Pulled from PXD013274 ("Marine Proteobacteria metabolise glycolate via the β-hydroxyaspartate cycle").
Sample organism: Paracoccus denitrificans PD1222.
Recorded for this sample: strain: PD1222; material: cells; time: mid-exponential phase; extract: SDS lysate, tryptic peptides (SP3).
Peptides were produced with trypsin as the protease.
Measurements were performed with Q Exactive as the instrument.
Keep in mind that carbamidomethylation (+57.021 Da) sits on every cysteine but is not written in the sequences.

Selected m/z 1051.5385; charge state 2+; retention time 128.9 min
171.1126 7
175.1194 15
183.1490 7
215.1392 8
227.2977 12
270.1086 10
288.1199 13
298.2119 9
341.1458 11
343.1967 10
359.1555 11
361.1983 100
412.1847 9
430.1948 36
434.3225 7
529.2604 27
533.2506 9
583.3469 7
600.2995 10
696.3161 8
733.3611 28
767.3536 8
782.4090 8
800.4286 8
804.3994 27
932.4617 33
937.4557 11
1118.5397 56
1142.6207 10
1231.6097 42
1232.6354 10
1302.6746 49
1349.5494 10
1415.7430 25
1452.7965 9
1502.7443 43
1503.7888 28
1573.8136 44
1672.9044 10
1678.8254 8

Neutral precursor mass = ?
Computed: 2101.062 Da. Method: (m/z − 1.00728) × 2.

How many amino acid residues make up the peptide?
20 residues.

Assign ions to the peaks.
y1 +R (175.1194) | y2 +W (361.1983) | y4 +GD (533.2506) | y6 +SL (733.3611) | y7 +A (804.3994) | y8 +Q (932.4617) | y9 +W (1118.5397) | y10 +L (1231.6097) | y11 +A (1302.6746) | y12 +L (1415.7430) | y14 +AS (1573.8136) | y15 +V (1672.9044) | b3 +ADT (288.1199) | b4 +A (359.1555) | b5 +A (430.1948) | b6 +V (529.2604) | b7 +A (600.2995) | b3-H2O (270.1086) | b4-H2O (341.1458) | b5-H2O (412.1847) | b9-H2O (782.4090) | internal AV (171.1126) | internal LAL (298.2119) | internal TAAV (343.1967)

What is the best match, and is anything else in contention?
ADTAAVASLALWQASLGDWR - near certain

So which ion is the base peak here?
You are looking at y2 at m/z 361.1983, which corresponds to the last 2 residues (WR), charge 1+.